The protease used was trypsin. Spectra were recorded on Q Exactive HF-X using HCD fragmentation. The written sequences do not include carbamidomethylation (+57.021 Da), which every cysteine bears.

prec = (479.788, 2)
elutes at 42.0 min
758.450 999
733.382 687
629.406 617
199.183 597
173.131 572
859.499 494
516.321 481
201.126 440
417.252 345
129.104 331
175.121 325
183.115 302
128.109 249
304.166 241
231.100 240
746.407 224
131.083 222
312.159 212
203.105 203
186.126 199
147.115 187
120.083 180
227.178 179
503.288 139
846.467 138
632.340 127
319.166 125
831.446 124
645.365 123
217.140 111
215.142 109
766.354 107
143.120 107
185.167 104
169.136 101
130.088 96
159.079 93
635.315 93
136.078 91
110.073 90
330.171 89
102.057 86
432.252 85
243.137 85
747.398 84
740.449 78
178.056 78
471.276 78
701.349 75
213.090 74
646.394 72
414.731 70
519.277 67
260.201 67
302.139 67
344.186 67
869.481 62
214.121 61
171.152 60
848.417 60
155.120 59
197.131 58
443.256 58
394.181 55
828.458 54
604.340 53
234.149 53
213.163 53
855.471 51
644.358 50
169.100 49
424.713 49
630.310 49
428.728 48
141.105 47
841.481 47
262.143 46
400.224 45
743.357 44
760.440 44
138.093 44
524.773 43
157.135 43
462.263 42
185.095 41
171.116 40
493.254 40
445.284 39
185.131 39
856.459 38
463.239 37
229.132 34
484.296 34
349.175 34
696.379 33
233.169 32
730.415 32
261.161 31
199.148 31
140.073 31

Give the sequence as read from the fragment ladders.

Since the precursor at m/z 479.788 has charge 2+, its neutral mass is 957.561 Da.

y series from the C-terminal end, starting value H2O + H+ (19.018):
y1 175.121: +156.103 = R
y2 304.166: +129.045 = E
y3 417.252: +113.086 = L/I
y4 516.321: +99.069 = V
y5 629.406: +113.085 = L/I
y6 758.450: +129.044 = E
y7 859.499: +101.049 = T
Final y -> MH+: 99.07 = V

With a proton (1.007) as the starting point, the b ladder from the N-terminus reads:
b2 201.126: +200.119 = possibly L/I + S, or T + V (order not shown)
b3 330.171: +129.045 = E
b4 443.256: +113.085 = L/I

Matched peptide: VTELVLER. Calculated mass: 957.549 Da. Note that the steps do not separate L from I.

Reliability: 0.99
Annotation: 758.450 (y6) | 629.406 (y5) | 173.131 (a2) | 859.499 (y7) | 516.321 (y4) | 201.126 (b2) | 417.252 (y3) | 175.121 (y1) | 183.115 (b2-H2O) | 304.166 (y2) | 312.159 (b3-H2O) | 330.171 (b3) | 102.057 (imm E) | 471.276 (p-NH3++) | 344.186 (internal TEL) | 443.256 (b4) | 841.481 (y7-H2O) | 400.224 (y3-NH3)
Likely co-fragmented peptide: SATESLFAHVCSK (3+), giving 147.115 (y1) | 159.079 (b2) | 234.149 (y2) | 394.181 (y3) | 493.254 (y4) | 630.310 (y5) | 701.349 (y6) | 848.417 (y7)